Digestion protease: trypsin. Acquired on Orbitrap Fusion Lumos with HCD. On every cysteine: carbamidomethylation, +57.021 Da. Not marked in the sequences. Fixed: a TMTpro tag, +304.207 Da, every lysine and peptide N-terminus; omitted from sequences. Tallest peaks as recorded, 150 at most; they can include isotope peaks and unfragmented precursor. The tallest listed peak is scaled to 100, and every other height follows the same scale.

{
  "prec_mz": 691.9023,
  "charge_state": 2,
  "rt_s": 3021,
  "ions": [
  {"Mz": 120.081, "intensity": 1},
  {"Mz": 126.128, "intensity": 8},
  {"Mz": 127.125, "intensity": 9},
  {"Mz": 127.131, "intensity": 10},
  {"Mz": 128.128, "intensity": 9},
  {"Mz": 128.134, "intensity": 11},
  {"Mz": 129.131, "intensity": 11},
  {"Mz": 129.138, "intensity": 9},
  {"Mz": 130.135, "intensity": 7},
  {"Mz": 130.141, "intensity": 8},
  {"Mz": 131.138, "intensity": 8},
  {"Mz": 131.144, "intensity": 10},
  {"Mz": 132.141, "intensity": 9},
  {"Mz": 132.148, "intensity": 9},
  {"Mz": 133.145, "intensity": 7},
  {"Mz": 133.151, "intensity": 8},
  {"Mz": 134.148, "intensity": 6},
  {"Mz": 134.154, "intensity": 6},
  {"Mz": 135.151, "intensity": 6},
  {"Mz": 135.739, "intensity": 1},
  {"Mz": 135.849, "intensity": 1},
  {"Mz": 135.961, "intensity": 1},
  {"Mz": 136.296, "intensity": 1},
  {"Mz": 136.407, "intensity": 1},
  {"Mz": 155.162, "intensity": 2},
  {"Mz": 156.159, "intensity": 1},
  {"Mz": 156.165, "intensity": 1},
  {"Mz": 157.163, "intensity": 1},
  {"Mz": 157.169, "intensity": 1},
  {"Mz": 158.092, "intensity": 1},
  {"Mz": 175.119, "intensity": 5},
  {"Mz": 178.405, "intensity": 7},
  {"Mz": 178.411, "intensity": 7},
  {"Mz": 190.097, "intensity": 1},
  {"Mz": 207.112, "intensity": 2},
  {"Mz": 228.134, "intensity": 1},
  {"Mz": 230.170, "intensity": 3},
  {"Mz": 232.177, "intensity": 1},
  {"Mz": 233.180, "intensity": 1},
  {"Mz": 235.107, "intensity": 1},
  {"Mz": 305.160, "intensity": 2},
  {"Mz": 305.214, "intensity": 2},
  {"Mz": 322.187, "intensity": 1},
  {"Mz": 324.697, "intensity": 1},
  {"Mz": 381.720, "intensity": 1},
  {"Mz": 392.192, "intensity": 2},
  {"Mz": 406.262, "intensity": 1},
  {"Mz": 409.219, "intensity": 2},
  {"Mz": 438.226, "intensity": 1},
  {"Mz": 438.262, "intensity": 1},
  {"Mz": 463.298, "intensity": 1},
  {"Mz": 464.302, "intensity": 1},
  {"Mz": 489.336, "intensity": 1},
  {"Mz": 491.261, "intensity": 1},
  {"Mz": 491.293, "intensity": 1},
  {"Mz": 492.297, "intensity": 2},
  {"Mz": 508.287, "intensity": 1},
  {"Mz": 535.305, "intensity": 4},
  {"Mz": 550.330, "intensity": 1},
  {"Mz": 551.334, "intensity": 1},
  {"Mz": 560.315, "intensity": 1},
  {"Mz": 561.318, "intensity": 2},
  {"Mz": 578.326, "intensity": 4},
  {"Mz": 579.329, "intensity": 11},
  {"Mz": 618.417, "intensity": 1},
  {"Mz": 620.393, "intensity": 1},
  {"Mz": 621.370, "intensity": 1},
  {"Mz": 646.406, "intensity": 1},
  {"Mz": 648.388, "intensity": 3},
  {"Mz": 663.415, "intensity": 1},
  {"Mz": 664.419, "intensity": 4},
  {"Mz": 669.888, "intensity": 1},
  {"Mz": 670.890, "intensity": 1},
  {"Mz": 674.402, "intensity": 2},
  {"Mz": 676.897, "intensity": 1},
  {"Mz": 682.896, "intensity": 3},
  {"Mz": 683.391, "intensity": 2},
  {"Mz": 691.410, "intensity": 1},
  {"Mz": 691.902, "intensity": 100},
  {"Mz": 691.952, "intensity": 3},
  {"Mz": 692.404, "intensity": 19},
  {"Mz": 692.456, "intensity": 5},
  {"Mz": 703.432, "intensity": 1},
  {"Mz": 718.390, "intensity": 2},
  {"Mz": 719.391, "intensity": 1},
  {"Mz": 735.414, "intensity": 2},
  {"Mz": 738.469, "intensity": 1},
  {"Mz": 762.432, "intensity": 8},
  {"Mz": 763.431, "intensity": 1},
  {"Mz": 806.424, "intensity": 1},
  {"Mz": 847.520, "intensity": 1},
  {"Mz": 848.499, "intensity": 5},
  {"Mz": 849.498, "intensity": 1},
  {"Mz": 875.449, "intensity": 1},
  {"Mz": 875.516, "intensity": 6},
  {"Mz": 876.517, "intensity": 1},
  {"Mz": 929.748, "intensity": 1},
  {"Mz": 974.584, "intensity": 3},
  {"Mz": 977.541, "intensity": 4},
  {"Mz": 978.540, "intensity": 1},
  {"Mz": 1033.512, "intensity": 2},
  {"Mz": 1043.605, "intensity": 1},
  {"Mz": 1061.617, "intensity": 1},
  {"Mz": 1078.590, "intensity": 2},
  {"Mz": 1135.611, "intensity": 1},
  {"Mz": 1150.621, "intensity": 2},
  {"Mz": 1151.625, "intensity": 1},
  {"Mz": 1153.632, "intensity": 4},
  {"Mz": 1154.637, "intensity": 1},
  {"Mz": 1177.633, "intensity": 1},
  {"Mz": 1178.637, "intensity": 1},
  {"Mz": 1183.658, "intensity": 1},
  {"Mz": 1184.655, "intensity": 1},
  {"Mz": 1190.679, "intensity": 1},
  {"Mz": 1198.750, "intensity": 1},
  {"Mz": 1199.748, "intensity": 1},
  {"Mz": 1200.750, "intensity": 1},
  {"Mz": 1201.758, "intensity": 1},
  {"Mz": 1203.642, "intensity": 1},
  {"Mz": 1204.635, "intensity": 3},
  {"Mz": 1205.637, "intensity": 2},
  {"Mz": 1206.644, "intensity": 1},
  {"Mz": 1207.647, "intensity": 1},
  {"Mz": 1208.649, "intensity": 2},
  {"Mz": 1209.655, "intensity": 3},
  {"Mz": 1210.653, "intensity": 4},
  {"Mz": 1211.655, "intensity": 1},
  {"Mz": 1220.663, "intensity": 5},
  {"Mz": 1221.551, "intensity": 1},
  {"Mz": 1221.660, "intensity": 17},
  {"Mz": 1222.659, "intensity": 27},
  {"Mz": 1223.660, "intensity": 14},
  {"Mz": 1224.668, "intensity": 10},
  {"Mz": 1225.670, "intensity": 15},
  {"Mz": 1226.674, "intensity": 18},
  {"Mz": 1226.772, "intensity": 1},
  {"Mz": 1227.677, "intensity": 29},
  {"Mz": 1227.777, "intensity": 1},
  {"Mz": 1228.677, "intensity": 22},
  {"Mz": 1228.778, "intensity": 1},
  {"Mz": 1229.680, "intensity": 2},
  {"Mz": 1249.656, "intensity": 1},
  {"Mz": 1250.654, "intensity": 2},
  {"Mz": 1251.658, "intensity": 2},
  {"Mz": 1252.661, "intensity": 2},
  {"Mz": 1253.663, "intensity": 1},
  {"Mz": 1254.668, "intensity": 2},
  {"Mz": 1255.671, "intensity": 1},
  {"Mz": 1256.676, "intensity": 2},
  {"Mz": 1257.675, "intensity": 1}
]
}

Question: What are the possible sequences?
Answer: TEINLVSFR
Match probability: 99%

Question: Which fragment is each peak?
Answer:
parent++	691.902
parent++ 13C	692.404
tag reporter	128.134
tag reporter	129.131
tag reporter	127.131
tag reporter	131.144
tag reporter	132.141
tag reporter	132.148
tag reporter	129.138
tag reporter	127.125
tag reporter	128.128
tag reporter	133.151
tag reporter	126.128
tag reporter	130.141
tag reporter	131.138
b4	762.432
tag reporter	133.145
tag reporter	130.135
tag reporter	134.148
tag reporter	134.154
tag reporter	135.151
b5	875.516
y7	848.499
y1	175.119
b2	535.305
y8	977.541
b3	648.388
b6	974.584
parent-H2O++	682.896
y3-NH3	392.192
y3	409.219
y6	735.414
cleaved tag	305.214
y2-NH3	305.160
y6-NH3	718.390
immonium F	120.081
b7	1061.617
b1	406.262
y1-NH3	158.092
y2	322.187
a5	847.520
y6-NH3 13C	719.391
y4	508.287
b7-H2O	1043.605
y7 13C	849.498
y5	621.370
b4 13C	763.431
b5 13C	876.517
a3	620.393
y4-NH3	491.261
b8-H2O	1190.679
y8 13C	978.540